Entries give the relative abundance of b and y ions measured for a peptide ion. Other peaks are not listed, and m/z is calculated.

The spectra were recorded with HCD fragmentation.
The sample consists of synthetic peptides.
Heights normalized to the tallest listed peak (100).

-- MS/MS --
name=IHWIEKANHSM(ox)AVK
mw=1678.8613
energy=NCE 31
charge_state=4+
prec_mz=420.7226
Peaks
147.1128 | 74 [y1]
159.1128 | 2 [y3^2]
246.1812 | 16 [y2]
251.1503 | 100 [b2]
276.1465 | 3 [y5^2]
317.2183 | 15 [y3]
334.5114 | 3 [y9^3]
344.6760 | 17 [y6^2]
377.2016 | 9 [b9^3]
401.6974 | 3 [y7^2]
406.2122 | 8 [b10^3]
415.2203 | 3 [y11^3]
437.2296 | 66 [b3]
464.2537 | 5 [y4]
477.2467 | 5 [y12^3]
501.2635 | 21 [y9^2]
522.9330 | 39 [y13^3]
550.3137 | 11 [b4]
551.2858 | 28 [y5]
565.7848 | 18 [y10^2]
622.3268 | 17 [y11^2]
679.3562 | 10 [b5]
688.3447 | 16 [y6]
715.3665 | 11 [y12^2]
802.3876 | 8 [y7]
873.4247 | 9 [y8]

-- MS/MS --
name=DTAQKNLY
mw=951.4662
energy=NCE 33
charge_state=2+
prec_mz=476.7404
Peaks
182.0812 | 100 [y1]
217.0819 | 40 [b2]
288.1190 | 5 [b3]
295.1652 | 10 [y2]
329.6614 | 2 [b6^2]
333.1845 | 1 [y5^2]
368.7030 | 2 [y6^2]
386.2034 | 3 [b7^2]
409.2082 | 5 [y3]
416.1776 | 14 [b4]
537.3031 | 41 [y4]
544.2725 | 14 [b5]
658.3155 | 56 [b6]
665.3617 | 12 [y5]
736.3988 | 23 [y6]
771.3995 | 19 [b7]

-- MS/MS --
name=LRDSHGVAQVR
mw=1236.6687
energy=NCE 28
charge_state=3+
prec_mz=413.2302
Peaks
175.1190 | 13 [y1]
270.1924 | 2 [b2]
274.1874 | 4 [y2]
286.6794 | 1 [y5^2]
305.1588 | 55 [b5^2]
333.6695 | 100 [b6^2]
383.2037 | 26 [b7^2]
383.7196 | 14 [y7^2]
385.2194 | 30 [b3]
402.2459 | 19 [y3]
418.7223 | 12 [b8^2]
427.2356 | 25 [y8^2]
472.2514 | 16 [b4]
473.2831 | 99 [y4]
482.7516 | 9 [b9^2]
484.7491 | 4 [y9^2]
532.2858 | 2 [b10^2]
572.3515 | 28 [y5]
609.3104 | 10 [b5]
629.3729 | 84 [y6]
666.3318 | 15 [b6]
836.4373 | 1 [b8]

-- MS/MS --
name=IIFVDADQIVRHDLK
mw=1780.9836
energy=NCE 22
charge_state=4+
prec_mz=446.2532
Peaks
147.1128 | 2 [y1]
227.1754 | 18 [b2]
260.1969 | 12 [y2]
374.2438 | 4 [b3]
375.2121 | 3 [y9^3]
384.2298 | 5 [y6^2]
398.8912 | 2 [y10^3]
437.2335 | 3 [y11^3]
440.7718 | 7 [y7^2]
470.2563 | 2 [y12^3]
473.3122 | 3 [b4]
504.8011 | 10 [y8^2]
519.2791 | 34 [y13^3]
556.9738 | 5 [y14^3]
562.3146 | 14 [y9^2]
588.3392 | 5 [b5]
597.8331 | 16 [y10^2]
655.3466 | 100 [y11^2]
704.8808 | 29 [y12^2]
778.4150 | 6 [y13^2]